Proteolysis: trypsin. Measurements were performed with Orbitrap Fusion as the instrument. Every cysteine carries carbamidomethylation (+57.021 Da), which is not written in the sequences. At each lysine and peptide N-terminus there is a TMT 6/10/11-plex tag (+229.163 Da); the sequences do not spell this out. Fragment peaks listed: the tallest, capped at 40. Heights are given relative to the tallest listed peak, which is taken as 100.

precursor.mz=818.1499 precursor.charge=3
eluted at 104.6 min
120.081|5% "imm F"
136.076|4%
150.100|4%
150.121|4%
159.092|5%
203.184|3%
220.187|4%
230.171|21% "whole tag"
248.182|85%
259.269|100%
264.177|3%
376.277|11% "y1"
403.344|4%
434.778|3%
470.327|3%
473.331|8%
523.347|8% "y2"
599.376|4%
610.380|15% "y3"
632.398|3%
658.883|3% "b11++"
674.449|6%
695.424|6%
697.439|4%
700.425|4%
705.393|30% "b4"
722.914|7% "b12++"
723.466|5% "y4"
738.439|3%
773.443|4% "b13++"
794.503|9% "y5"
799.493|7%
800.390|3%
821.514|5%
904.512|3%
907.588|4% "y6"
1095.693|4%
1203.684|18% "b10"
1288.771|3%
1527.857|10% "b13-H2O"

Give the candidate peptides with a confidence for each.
{"GRFN(+0.98)GIIASGIQTLAISFK": "95%"}

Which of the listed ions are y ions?
y1, y2, y3, y4, y5 and y6.